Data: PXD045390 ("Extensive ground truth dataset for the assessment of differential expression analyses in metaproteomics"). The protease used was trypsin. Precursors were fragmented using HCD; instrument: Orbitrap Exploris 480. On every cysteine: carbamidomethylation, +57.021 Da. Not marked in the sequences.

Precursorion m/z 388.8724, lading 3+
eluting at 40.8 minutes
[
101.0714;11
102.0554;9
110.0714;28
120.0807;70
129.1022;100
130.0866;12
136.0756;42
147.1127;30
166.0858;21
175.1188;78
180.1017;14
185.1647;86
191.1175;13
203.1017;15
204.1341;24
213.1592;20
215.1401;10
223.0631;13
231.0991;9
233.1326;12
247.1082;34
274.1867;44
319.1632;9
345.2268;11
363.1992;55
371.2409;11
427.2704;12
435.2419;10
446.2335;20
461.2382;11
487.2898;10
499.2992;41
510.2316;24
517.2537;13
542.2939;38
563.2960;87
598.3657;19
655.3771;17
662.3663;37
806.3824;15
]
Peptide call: KANLDLM[+15.9949]STR
Conf.: 99%
Modifications: oxidation on M7 | Monoisotopic mass: 1163.5969 Da | Precursor mass error: -1.3 ppm | Share of listed intensity explained: 24% | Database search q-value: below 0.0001 | Residues the ladder does not order: K1-L4, S8-T9
Annotation:
ion	m/z
y1	175.1188
y3	363.1992
b5	542.2939
y4-NH3(2+)	247.1082
y4	510.2316
y4-CH4SO	446.2335
b6	655.3771
b4	427.2704